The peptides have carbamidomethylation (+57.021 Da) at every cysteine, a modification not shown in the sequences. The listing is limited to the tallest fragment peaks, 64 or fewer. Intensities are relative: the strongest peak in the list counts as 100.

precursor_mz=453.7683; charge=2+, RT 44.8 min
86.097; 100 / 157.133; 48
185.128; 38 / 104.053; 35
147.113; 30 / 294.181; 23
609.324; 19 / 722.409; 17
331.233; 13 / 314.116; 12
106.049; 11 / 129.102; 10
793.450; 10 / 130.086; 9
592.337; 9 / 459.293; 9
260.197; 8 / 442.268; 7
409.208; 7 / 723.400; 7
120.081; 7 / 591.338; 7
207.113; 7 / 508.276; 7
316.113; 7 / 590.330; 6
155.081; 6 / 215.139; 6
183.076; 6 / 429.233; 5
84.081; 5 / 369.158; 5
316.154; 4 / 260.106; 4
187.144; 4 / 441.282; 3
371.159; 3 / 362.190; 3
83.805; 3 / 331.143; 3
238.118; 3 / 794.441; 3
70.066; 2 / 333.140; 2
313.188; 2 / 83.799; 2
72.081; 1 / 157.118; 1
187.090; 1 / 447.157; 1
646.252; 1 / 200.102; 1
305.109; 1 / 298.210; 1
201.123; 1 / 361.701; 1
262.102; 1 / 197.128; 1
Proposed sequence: LAITVDFK
How sure: near certain, 99%
PTMs: none; Chemical formula: C43H71N9O12; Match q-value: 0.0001
Fragment annotation:
- immonium L/I, 86.097
- a2, 157.133
- b2, 185.128
- y1, 147.113
- y2, 294.181
- y5, 609.324
- y6, 722.409
- y1-H2O, 129.102
- y7, 793.450
- y1-NH3, 130.086
- y3, 409.208
- immonium F, 120.081
- y4, 508.276
- internal-IT, 215.139
- internal-ITVD, 429.233
- immonium K-NH3, 84.081
- internal-IT-CO, 187.144
- immonium V, 72.081
- b3, 298.210
- internal-TV, 201.123
- internal-IT-H2O, 197.128

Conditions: Sample from Psylliodes chrysocephalus. The study asks whether the microRNA pathway regulates obligatory summer dormancy (aestivation) in the cabbage stem flea beetle. Female adults fed dsRNA against Dicer-1 and Drosha, or control dsRNA against GFP, were sampled before aestivation (5 days) and during aestivation (15 days), with controls also at 30 days. Whole-body proteomes were compared by label-free quantification. Recorded for this sample: material: whole body, adult females (pool of 4). Protease: trypsin. Spectra were recorded on Q Exactive using HCD fragmentation.